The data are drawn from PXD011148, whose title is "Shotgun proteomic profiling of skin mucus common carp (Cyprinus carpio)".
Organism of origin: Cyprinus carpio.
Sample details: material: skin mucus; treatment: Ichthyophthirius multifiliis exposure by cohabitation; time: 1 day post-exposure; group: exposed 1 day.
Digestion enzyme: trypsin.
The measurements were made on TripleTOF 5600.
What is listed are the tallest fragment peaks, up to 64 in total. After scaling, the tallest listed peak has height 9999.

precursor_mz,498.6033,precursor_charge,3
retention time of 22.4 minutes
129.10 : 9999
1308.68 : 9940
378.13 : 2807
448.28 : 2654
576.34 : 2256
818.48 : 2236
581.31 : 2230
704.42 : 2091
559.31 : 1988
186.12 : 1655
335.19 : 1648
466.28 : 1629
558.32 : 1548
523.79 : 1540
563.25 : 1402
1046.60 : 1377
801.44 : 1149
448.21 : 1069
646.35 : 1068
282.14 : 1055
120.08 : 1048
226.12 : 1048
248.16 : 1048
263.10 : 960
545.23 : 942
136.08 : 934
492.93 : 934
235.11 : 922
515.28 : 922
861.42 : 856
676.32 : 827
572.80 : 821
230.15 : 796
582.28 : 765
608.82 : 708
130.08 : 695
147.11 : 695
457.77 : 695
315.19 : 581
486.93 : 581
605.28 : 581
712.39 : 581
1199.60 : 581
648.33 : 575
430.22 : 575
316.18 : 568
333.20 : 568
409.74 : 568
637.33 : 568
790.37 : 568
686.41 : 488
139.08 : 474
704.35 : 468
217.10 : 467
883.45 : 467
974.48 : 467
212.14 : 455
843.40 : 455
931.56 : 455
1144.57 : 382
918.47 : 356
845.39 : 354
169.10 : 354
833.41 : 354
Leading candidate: GKFDDLNKQLSTK 99%
Elemental formula: C65H108N18O22; Precursor mass error: -0.3 ppm; Share of listed intensity explained: 77%; Cleavages seen: 11 of 12; From protein: IF rod domain-containing protein (LOC109047310, A0A8C2BDE3); Protein positions: 273-285; Residues whose order the peaks leave open: G1-K2
Labelled peaks:
- 129.10: y1-H2O
- 1308.68: y11
- 448.28: y4
- 576.34: y5
- 818.48: y7
- 581.31: y10^2+
- 704.42: y6
- 559.31: y5-NH3
- 186.12: b2
- 335.19: y3
- 466.28: y8^2+
- 558.32: y5-H2O
- 523.79: y9^2+
- 563.25: b5
- 1046.60: y9
- 801.44: y7-NH3
- 448.21: b4
- 120.08: imm. F
- 248.16: y2
- 263.10: FD internal
- 545.23: b5-H2O
- 492.93: p-NH3^3+
- 515.28: y9-NH3^2+
- 676.32: b6
- 572.80: y10-NH3^2+
- 230.15: y2-H2O
- 130.08: y1-NH3
- 147.11: y1
- 457.77: y8-NH3^2+
- 315.19: b3-H2O
- 648.33: a6
- 409.74: y7^2+
- 790.37: b7
- 686.41: y6-H2O
- 931.56: y8
- 1144.57: y10-NH3
- 918.47: b8
- 169.10: b2-NH3